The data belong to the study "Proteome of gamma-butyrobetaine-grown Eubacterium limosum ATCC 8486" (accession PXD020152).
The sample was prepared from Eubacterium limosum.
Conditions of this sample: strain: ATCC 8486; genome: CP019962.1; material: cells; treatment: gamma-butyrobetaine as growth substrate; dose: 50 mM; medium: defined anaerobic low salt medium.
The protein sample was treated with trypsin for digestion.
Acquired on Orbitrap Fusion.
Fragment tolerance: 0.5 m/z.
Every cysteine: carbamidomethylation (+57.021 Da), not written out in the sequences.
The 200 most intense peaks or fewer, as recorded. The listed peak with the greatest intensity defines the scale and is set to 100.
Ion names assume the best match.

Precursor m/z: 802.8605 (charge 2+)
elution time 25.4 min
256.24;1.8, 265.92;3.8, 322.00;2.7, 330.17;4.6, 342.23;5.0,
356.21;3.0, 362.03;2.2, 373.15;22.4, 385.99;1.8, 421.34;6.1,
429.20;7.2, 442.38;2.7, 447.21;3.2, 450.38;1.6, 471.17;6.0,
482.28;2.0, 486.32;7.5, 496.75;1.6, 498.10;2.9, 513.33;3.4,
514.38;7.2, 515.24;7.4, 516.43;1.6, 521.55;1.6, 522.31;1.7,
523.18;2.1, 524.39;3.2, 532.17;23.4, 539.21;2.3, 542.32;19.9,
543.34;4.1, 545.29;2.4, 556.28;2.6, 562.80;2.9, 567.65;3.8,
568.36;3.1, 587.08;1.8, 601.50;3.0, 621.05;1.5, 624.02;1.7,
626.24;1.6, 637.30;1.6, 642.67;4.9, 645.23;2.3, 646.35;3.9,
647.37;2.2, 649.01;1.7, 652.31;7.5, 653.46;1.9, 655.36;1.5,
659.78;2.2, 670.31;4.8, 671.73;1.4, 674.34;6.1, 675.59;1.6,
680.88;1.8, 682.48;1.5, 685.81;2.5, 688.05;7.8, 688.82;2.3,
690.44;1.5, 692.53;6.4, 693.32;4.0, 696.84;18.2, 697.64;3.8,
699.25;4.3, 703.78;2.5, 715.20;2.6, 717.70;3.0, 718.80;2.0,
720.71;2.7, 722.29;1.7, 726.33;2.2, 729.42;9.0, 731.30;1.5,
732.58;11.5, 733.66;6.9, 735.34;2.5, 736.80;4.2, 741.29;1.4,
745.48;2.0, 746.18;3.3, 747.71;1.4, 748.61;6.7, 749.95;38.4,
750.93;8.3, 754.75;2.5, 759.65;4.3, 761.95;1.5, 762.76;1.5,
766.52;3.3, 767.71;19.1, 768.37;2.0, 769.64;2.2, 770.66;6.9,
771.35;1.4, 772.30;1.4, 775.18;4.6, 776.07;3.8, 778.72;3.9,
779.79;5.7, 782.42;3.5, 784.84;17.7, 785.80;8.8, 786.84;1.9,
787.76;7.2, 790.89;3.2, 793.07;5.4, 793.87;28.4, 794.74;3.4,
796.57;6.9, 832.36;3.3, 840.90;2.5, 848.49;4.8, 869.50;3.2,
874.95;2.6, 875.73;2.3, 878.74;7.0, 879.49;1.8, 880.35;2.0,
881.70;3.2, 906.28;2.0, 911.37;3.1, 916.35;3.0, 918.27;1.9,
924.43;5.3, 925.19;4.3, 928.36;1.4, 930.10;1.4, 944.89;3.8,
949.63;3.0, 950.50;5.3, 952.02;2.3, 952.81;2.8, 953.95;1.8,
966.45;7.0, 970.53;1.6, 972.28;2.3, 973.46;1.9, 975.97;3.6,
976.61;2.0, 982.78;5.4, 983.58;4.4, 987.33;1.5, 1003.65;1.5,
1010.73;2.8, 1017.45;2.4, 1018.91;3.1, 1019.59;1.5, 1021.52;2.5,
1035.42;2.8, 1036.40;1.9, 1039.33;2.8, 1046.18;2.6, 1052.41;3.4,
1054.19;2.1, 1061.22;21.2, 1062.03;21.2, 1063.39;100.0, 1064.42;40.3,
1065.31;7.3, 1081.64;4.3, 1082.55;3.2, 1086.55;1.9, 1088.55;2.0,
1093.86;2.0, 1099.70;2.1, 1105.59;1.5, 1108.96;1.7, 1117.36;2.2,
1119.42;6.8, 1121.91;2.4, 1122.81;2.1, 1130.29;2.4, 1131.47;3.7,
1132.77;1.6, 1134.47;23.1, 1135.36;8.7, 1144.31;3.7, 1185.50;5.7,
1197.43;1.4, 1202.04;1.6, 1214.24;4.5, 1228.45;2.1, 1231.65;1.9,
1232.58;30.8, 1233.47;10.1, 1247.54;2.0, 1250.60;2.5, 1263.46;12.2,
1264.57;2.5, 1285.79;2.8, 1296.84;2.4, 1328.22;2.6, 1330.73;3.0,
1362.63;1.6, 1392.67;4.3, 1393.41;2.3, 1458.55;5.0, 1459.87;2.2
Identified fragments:
y3 +PEK: 373.15
y4 +L: 486.32
y5 +C: 646.35
y7 +CC: 966.45
y8 +P: 1063.39
y8^2: 532.17
y9 +A: 1134.47
y10 +E: 1263.46
y11^2 +E: 696.84
b3 +IVE: 342.23
b4 +E: 471.17
b5 +A: 542.32
b9: 1119.42
b10 +L: 1232.58
b12 +PE: 1458.55
y3-NH3: 356.21
a5: 514.38
precursor-H2O^2: 793.87
b5 13C: 543.34
y5 13C: 647.37
y8 13C: 1064.42
y9 13C: 1135.36
b10 13C: 1233.47
y10 13C: 1264.57
Proposed sequence: IVEEAPCCCLPEK (confidence 99%)
Modifications: only the fixed ones
Monoisotopic mass: 1603.7044 Da
Mass error: +1.3 ppm
Explained intensity: 38%
Cleavages seen: 9 of 12
Measured neutral mass: 1603.706 Da